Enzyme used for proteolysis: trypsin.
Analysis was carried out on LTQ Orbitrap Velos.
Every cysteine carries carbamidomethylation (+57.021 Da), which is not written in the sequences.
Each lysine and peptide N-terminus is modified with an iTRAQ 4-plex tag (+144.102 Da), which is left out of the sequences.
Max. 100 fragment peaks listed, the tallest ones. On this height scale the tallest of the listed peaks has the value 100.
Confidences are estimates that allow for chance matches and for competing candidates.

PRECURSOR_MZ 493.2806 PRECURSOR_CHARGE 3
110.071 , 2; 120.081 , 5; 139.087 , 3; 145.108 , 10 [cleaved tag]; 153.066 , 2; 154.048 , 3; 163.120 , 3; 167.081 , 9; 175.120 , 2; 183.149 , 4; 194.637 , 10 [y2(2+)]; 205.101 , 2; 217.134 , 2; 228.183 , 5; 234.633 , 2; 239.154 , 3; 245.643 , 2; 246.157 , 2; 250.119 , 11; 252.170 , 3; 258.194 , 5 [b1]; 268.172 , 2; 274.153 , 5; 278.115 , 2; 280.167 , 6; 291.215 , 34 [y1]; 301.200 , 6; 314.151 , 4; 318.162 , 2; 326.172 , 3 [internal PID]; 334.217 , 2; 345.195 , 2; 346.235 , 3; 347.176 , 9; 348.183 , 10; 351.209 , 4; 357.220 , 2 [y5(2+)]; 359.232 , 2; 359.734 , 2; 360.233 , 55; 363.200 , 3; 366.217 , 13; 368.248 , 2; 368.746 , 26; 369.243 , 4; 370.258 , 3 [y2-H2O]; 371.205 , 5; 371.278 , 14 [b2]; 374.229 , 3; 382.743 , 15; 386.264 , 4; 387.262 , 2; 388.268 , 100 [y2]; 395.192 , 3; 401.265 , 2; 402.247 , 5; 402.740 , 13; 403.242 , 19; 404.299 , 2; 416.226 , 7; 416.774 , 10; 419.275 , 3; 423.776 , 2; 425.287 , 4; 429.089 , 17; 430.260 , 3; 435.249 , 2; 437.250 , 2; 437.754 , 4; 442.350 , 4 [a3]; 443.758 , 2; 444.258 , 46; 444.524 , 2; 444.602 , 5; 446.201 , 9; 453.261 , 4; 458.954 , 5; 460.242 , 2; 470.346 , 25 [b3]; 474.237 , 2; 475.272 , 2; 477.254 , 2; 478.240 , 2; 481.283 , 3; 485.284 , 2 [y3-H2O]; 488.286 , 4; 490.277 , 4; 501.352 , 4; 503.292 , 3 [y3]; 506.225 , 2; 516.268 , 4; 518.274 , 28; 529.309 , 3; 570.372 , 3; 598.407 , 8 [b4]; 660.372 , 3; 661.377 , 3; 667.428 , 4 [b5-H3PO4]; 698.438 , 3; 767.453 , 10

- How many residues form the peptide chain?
  The peptide is 10 residues long.

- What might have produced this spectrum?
  1) LIVQS(ph)PIDPK | firm, 99%

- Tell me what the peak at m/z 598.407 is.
  m/z 598.407 is identified as b4, representing the first 4 residues (LIVQ), charge 1+.

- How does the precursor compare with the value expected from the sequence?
  Theoretical m/z = 493.2805, thus error = +0.2 ppm.

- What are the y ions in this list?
  y1, y2, y3 and y5.